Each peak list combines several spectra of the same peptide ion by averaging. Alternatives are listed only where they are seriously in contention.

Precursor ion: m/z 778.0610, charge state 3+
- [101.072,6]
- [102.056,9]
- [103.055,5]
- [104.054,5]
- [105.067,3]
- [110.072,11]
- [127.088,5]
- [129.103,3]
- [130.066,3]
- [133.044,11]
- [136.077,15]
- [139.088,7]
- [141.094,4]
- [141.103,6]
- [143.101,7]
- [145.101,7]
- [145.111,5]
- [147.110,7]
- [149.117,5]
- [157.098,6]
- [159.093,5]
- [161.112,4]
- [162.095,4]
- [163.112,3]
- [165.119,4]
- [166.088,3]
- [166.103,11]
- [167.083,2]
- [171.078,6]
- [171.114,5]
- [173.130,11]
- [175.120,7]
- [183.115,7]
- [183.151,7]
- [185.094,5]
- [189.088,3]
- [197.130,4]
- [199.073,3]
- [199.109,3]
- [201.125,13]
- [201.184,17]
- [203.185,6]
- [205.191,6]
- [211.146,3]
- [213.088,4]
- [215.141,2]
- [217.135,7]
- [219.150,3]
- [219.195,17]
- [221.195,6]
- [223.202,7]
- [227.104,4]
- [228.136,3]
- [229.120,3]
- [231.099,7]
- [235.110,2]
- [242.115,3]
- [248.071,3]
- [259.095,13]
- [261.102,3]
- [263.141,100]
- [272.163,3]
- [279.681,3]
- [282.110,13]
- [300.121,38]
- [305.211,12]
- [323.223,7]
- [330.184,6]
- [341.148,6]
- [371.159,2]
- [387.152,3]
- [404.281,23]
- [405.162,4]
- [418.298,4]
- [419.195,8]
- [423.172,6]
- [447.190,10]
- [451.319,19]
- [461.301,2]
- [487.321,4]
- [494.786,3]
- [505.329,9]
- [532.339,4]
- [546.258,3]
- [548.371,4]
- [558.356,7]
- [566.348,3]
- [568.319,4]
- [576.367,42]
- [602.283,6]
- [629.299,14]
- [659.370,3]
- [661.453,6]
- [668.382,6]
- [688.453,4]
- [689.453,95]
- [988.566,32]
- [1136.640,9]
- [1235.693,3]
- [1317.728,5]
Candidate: [iTRAQ8plex]-VTAIPSDFVTVASTESC[Carbamidomethyl]PF [0.90]
Modifications: an iTRAQ 8-plex tag on the N-terminus and carbamidomethylation on C17; Molecular formula: C97[13C]7H162N23[15N]O34S; Calculated mass: 2331.1611 Da; Share of listed intensity explained: 49%; Bonds covered: 8 of 18; Order taken from the database: P5-D7, F8-S16
Peak identities:
166.09: y1
263.14: y2
423.17: y3
404.28: b1
505.33: b2
576.37: b3
689.45: b4
988.57: b7
405.16: y3-H2O
487.32: b2-H2O
558.36: b3-H2O
1317.73: b10-H2O
548.37: a3
661.45: a4
272.16: internal-TVA
282.11: internal-PSD-H2O
300.12: internal-PSD
447.19: internal-PSDF
546.26: internal-PSDFV
102.06: immonium E
133.04: immonium C(cam)
305.21: whole tag

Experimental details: The origin of the sample is Escherichia coli. Fragmentation | HCD.